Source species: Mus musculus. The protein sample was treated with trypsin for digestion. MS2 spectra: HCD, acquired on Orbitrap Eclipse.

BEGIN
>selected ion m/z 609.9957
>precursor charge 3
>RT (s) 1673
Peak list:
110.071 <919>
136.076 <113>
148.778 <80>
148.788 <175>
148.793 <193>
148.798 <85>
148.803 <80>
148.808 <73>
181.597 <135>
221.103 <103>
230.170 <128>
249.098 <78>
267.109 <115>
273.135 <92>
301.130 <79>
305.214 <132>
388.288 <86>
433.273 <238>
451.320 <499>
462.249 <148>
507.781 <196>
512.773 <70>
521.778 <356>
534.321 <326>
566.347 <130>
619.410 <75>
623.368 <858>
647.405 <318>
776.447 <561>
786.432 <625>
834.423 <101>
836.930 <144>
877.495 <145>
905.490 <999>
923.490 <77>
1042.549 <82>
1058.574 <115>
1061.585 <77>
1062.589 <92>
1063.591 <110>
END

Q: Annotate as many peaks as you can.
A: y1+ = 451.320, y2+ = 566.347, y3+ = 623.368, y4+ = 786.432, y5+ = 923.490, y5++ = 462.249, b1+ = 433.273, b2+ = 534.321, b3+ = 647.405, b4+ = 776.447, b5+ = 905.490, b6+ = 1042.549, b6++ = 521.778, b6-H2O++ = 512.773, a3+ = 619.410, a5+ = 877.495, int(EH-H2O) = 249.098, int(EH) = 267.109, int(HY-CO) = 273.135, int(HY) = 301.130, imm H = 110.071, imm Y = 136.076, tag ion = 305.214

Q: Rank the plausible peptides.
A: [+304.2071]-QTLEEHYGDK[+304.2071] - 0.99

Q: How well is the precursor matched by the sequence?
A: The m/z calculates to 609.9959, so the error is -0.4 ppm.